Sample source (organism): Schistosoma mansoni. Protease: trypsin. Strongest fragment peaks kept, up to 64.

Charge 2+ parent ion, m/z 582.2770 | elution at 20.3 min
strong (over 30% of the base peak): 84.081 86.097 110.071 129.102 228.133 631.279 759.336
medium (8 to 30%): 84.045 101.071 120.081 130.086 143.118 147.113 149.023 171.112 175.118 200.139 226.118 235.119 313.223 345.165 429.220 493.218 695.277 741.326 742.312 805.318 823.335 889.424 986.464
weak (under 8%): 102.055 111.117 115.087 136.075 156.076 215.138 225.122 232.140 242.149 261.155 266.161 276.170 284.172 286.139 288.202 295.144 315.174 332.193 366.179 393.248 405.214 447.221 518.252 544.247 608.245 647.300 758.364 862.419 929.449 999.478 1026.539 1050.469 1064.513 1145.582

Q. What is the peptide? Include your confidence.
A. IGGIQSDNM(ox)GR, probability 0.99

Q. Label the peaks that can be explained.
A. 84.045: Imm-Q-NH3, 86.097: Imm-L/I, 101.071: Imm-Q, 143.118: a2, 171.112: b2, 175.118: y1, 200.139: a3, 228.133: b3, 232.140: y2, 315.174: y3-CH4SO, 429.220: y4-CH4SO, 493.218: y4, 544.247: y5-CH4SO, 608.245: y5, 631.279: y6-CH4SO, 695.277: y6, 759.336: y7-CH4SO, 805.318: y7-H2O, 823.335: y7, 986.464: y10-CH4SO, 1050.469: y10
Probably co-isolated: FKEIEADANK/2 at m/z 582.80, with 147.113: y1, 261.155: y2, 276.170: b2, 332.193: y3, 405.214: b3, 447.221: y4, 518.252: y5, 647.300: y6, 889.424: y8